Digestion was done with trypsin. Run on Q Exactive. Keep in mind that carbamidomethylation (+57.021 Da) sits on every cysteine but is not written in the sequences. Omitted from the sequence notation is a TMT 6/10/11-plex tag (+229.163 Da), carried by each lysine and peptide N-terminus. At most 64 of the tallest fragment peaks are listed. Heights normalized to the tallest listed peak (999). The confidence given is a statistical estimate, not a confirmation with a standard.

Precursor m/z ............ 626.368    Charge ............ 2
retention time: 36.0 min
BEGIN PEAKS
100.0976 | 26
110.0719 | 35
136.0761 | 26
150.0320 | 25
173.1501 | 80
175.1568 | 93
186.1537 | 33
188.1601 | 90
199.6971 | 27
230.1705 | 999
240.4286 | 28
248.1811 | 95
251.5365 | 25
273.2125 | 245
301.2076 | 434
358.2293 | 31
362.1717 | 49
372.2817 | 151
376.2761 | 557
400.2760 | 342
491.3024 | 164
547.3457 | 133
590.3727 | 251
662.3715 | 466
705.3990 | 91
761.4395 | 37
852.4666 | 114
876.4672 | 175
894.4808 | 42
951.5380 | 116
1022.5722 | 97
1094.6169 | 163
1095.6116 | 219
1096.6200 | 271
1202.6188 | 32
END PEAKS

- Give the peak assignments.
  230.1705 intact tag, 273.2125 a1, 301.2076 b1, 362.1717 internal VFD, 372.2817 a2, 376.2761 y1, 400.2760 b2, 491.3024 y2, 547.3457 b3, 590.3727 y3, 662.3715 b4, 705.3990 y4, 761.4395 b5, 852.4666 y5, 876.4672 b6, 951.5380 y6

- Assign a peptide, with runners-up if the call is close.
  AVFDVDK
Probability: 99%

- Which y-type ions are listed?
  y1, y2, y3, y4, y5 and y6.